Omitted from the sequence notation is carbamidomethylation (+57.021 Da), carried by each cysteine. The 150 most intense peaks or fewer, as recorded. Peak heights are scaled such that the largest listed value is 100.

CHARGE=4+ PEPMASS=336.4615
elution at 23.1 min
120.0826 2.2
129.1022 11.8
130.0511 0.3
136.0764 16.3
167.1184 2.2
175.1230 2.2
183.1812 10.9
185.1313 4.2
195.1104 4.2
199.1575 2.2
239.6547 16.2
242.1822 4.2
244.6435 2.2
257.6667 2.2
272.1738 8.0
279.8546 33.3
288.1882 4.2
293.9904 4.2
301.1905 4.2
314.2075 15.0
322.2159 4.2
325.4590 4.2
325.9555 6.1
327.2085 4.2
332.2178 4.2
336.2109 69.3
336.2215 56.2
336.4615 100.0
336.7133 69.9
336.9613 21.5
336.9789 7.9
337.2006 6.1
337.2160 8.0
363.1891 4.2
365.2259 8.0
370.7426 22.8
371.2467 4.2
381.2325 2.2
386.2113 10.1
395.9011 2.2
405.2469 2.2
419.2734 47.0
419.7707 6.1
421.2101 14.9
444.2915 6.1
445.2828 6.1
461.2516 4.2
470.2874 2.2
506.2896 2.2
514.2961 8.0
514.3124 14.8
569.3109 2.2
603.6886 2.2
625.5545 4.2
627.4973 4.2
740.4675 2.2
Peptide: IKYTPLLKNPR
Estimated probability: 0.99
Mods: none; Molecular formula: C63H107N17O15; Error: +2.7 ppm; Bond coverage: 9 of 10; Precursor neutral mass: 1341.817 Da; Order taken from the database: I1-K2
Fragment ions:
imm(Y): 136.08
y1: 175.12
b2: 242.18
b4-H2O^2+: 244.64
y4^2+: 257.67
y2: 272.17
y7^3+: 279.85
y5^2+: 314.21
prec-NH3^4+: 332.22
prec^4+: 336.46
prec^4+ 13C: 336.71
prec^4+ 13C2: 336.96
prec^4+ 13C3: 337.22
y6^2+: 370.74
y6^2+ 13C: 371.25
y3: 386.21
b3: 405.25
y7^2+: 419.27
y7^2+ 13C: 419.77
b8-H2O^2+: 470.29
b4: 506.29
y4: 514.31
y6: 740.47

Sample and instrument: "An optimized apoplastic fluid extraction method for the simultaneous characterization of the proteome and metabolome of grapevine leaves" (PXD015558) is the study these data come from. Organism of origin: Vitis vinifera. Sample details: material: leaf apoplastic fluid; extract: apoplastic proteins, methanol/ammonium acetate precipitated, in-gel trypsin digest. The enzyme used for digestion was trypsin. Tandem mass spectra were obtained on TripleTOF 6600.